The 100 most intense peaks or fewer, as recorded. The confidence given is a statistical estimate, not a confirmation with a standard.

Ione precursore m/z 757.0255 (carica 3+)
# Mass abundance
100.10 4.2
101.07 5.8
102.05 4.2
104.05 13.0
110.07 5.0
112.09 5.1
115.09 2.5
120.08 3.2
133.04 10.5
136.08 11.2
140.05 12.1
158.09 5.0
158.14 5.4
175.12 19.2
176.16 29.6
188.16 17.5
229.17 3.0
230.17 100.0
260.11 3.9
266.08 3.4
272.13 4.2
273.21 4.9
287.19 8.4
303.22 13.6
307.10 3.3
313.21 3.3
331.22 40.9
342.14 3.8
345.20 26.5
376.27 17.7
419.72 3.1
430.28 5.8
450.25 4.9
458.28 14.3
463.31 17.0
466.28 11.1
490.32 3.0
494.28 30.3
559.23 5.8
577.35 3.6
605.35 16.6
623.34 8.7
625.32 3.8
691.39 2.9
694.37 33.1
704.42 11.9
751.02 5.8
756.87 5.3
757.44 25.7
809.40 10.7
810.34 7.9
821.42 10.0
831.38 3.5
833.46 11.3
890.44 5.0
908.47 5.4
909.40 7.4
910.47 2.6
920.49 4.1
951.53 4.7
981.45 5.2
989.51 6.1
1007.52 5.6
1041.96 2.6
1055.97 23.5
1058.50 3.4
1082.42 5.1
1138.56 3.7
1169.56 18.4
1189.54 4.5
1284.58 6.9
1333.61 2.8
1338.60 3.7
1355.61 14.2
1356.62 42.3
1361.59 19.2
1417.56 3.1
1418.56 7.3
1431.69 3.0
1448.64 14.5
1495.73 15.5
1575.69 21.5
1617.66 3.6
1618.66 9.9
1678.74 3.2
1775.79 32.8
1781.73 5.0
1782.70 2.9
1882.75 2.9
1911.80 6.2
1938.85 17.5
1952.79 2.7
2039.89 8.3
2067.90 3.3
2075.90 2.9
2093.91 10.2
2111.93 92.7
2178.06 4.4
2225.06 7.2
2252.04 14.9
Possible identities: unknown

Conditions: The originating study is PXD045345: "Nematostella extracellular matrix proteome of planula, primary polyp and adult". The biological material was derived from Nematostella vectensis. Sample details: material: decellularized mesoglea (extracellular matrix). Protease for the digest: trypsin. Instrument for these spectra: Q Exactive.